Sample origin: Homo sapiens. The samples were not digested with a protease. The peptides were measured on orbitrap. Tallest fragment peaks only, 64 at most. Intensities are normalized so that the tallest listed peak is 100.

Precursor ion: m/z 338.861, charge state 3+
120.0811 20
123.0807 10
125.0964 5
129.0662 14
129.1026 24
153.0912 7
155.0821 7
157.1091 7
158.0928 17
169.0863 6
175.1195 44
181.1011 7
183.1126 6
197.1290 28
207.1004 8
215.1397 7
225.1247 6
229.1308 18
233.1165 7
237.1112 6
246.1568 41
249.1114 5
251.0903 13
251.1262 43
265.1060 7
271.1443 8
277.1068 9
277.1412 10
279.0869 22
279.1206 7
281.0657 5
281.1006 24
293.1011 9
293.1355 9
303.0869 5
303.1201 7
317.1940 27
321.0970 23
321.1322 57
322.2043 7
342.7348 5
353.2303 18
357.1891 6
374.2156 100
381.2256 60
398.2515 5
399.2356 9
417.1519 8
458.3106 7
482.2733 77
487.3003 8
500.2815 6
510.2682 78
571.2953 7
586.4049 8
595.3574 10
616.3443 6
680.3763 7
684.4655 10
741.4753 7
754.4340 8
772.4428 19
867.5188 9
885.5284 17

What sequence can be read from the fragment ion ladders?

Converting the precursor at m/z 338.861 (3+) to neutral mass gives 1013.561 Da.

Stepping through the y ions from the C-terminus, beginning from water plus a proton (19.018):
y1 175.1195: +156.1017 = R
y2 246.1568: +71.0373 = A
y3 317.1940: +71.0372 = A
y4 374.2156: +57.0216 = G
y5 487.3003: +113.0847 = L/I
y6 616.3443: +129.0440 = E
y7 772.4428: +156.0985 = R
y8 885.5284: +113.0856 = L/I
Last y ion to MH+: 129.04 = E

The matched peptide is ELRELGAAR, calculated mass 1013.562 Da. The steps do not tell L from I, so the letters chosen there are not shown by the ladders.

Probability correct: 99%
Assignments: y1 +R at 175.1195, y2 +A at 246.1568, y3 +A at 317.1940, y4 +G at 374.2156, y5 +L at 487.3003, y6 +E at 616.3443, y7 +R at 772.4428, y8 +L at 885.5284, b3 +ELR at 399.2356, y1-H2O at 157.1091, y1-NH3 at 158.0928, y2-NH3 at 229.1308, y4-NH3 at 357.1891, y7-H2O at 754.4340, y8-H2O at 867.5188, b2-H2O at 225.1247, b3-H2O at 381.2256, b4-H2O at 510.2682, b6-H2O at 680.3763, a2 at 215.1397, GA internal at 129.0662